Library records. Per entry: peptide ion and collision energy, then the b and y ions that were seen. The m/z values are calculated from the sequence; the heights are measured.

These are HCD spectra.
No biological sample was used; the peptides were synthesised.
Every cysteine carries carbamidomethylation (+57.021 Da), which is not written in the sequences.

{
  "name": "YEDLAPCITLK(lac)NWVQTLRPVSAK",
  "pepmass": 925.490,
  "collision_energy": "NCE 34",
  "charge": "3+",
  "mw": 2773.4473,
  "peaks": [[408.140, 1.00, "b3"], [1398.785, 0.45, "y12"], [999.595, 0.40, "y9"], [293.113, 0.38, "b2"], [1598.901, 0.33, "y13"], [1098.663, 0.30, "y10"], [1284.742, 0.27, "y11"], [871.536, 0.24, "y8"], [501.303, 0.23, "y5"], [657.404, 0.18, "y6"], [1813.033, 0.18, "y15"], [1711.985, 0.16, "y14"], [147.113, 0.15, "y1"], [963.562, 0.13, "y16++"], [907.020, 0.12, "y15++"], [305.182, 0.11, "y3"], [770.488, 0.10, "y7"], [1092.104, 0.10, "y18++"], [521.224, 0.06, "b4"], [592.261, 0.05, "b5"], [799.954, 0.05, "y13++"], [745.863, 0.05, "b12++"], [699.896, 0.04, "y12++"], [218.150, 0.04, "y2"]]
}

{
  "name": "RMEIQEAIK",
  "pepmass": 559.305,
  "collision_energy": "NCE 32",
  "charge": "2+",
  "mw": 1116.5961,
  "peaks": [[147.113, 1.00, "y1"], [971.498, 0.81, "b8"], [787.377, 0.72, "b6"], [858.414, 0.56, "b7"], [394.192, 0.35, "b6++"], [530.276, 0.35, "b4"], [331.234, 0.27, "y3"], [260.197, 0.25, "y2"], [329.671, 0.15, "b5++"], [658.334, 0.15, "b5"], [588.335, 0.09, "y5"], [830.462, 0.07, "y7"], [701.419, 0.03, "y6"]]
}

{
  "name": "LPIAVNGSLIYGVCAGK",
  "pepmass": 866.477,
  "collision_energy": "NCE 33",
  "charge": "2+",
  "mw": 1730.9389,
  "peaks": [[211.144, 1.00, "b2"], [754.355, 0.87, "y7"], [1238.620, 0.75, "y12"], [435.202, 0.67, "y4"], [591.292, 0.62, "y6"], [395.265, 0.61, "b4"], [1408.725, 0.43, "y14"], [1337.688, 0.41, "y13"], [1124.577, 0.37, "y11"], [867.439, 0.34, "y8"], [324.228, 0.31, "b3"], [204.134, 0.23, "y2"], [275.171, 0.21, "y3"], [980.523, 0.15, "y9"], [534.270, 0.15, "y5"], [494.334, 0.15, "b5"], [1067.555, 0.13, "y10"], [147.113, 0.12, "y1"], [809.935, 0.10, "y16++"], [1521.809, 0.09, "y15"], [865.514, 0.09, "b9"], [978.598, 0.08, "b10"], [752.430, 0.08, "b8"], [608.377, 0.06, "b6"]]
}

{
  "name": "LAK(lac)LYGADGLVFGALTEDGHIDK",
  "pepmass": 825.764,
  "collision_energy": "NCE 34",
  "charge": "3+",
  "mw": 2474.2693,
  "peaks": [[385.245, 1.00, "b3"], [1155.564, 0.65, "y11"], [1302.632, 0.63, "y12"], [914.421, 0.54, "y8"], [961.499, 0.32, "b9"], [1027.505, 0.32, "y9"], [569.304, 0.29, "y5"], [147.113, 0.29, "y1"], [684.331, 0.25, "y6"], [1401.701, 0.24, "y13"], [813.374, 0.23, "y7"], [1098.543, 0.20, "y10"], [896.480, 0.17, "b17++"], [185.128, 0.17, "b2"], [498.329, 0.12, "b4"], [262.140, 0.10, "y2"]]
}

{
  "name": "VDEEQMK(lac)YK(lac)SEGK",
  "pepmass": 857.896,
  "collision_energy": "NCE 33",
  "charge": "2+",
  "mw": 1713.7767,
  "peaks": [[783.388, 1.00, "y6"], [420.209, 0.89, "y4"], [620.325, 0.85, "y5"], [983.504, 0.74, "y7"], [1114.545, 0.69, "y8"], [215.103, 0.69, "b2"], [204.134, 0.46, "y2"], [344.145, 0.30, "b3"], [1242.604, 0.27, "y9"], [1371.646, 0.27, "y10"], [333.177, 0.23, "y3"], [147.113, 0.22, "y1"], [473.188, 0.20, "b4"], [601.246, 0.13, "b5"], [1615.716, 0.10, "y12"], [557.776, 0.06, "y8++"]]
}